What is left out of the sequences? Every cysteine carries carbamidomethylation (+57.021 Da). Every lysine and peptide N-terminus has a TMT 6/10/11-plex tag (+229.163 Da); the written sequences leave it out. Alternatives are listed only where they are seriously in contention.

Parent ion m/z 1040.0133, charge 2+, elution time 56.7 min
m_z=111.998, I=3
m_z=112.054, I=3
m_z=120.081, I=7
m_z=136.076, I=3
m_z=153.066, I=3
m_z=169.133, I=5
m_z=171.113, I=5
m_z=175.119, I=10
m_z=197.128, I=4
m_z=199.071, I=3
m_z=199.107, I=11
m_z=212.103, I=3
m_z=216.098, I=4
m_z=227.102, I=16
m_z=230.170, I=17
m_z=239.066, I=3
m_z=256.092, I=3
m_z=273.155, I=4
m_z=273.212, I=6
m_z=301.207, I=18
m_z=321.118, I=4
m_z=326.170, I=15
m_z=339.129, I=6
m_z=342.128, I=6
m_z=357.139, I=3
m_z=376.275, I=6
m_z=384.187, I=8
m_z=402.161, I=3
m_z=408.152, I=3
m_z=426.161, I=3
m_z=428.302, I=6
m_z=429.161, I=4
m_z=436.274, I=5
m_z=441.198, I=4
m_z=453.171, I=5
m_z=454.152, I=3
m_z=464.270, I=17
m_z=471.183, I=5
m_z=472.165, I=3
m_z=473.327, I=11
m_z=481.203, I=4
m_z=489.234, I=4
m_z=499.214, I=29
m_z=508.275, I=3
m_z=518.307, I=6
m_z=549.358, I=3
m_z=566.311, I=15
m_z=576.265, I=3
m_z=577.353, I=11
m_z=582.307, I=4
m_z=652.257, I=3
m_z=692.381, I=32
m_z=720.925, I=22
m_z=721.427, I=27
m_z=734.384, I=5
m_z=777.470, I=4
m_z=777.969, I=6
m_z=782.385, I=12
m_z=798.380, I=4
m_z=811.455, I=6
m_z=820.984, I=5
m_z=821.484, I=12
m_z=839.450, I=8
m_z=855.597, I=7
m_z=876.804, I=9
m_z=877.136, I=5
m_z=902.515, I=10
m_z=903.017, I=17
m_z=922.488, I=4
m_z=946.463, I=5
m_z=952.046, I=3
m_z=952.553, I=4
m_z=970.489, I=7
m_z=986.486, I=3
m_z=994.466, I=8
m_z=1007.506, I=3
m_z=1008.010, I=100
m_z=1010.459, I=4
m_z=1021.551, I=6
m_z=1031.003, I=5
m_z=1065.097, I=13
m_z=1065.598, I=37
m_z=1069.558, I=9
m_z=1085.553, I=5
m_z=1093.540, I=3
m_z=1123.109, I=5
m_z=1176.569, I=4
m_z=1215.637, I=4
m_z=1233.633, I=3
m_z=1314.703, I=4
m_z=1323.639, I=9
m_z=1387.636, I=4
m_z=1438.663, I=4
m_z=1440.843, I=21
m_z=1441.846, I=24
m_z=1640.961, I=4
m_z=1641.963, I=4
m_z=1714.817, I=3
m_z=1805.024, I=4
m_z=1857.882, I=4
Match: AYIDFM[Oxidation]VPDTDLMFR
How sure: 0.98
Elemental formula: C92[13C]4H144N19[15N]O27S2
Intensity explained: 39%
Backbone bonds with an ion: 10 of 14
Source protein: Outer membrane homotrimeric porin (DQK91_00960, A0A6P1ZL49)
Taxon: Oceanidesulfovibrio marinus
Neutral mass: 2078.012 Da
Peak assignments:
ion	m/z
Imm-F	120.081
Imm-Y	136.076
y1	175.119
tag ion	230.170
a1	273.212
b1	301.207
internal PDTD	429.161
a2	436.274
b2	464.270
a3	549.358
y4	566.311
b3	577.353
b4	692.381
y6	782.385
a5	811.455
b5	839.450
b6-CH4SO	922.488
b6	986.486
y8	994.466
p-CH4SO²⁺	1008.010
b7-CH4SO	1021.551
p-H2O²⁺	1031.003
b7	1085.553
y9	1093.540
y10-CH4SO	1176.569
b9-CH4SO	1233.633
y11-CH4SO	1323.639
y11	1387.636
y12-CH4SO	1438.663
y14-CH4SO	1714.817

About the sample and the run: The sample derives from Oceanidesulfovibrio marinus. Experimental condition: run type: fraction series; strain: CS1; material: cells. The proteins underwent trypsin digestion. Data were collected with HCD fragmentation on Q Exactive Plus.